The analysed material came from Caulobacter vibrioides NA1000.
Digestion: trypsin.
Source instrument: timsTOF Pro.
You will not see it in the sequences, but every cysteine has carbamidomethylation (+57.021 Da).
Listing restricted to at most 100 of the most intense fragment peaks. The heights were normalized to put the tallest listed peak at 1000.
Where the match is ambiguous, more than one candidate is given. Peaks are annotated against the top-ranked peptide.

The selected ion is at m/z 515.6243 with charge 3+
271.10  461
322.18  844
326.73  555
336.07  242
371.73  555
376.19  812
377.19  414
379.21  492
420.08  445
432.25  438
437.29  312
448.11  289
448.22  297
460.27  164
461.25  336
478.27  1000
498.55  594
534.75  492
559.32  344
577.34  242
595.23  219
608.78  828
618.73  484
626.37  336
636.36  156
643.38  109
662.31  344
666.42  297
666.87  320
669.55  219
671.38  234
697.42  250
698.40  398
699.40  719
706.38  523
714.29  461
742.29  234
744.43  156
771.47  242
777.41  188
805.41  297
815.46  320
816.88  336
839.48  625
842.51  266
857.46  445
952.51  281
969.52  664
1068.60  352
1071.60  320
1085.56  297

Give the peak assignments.
y(4) at 478.27 | y(2) at 322.18 | y(13) 2+ at 699.40 | b(8) at 839.48 | y(6) at 706.38 | y(3) at 379.21 | y(8)-NH3 at 857.46 | b(4) at 461.25 | y(5) at 577.34 | b(6) at 671.38 | y(7) at 777.41

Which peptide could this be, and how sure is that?
FGQKPLPAEVVGFR (almost certain)

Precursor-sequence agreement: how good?
The theoretical m/z is 515.6243, which gives an error of 0.0 ppm.

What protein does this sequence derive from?
Flagellum-specific ATP synthase (fliI, B8H363), residues 48 to 61.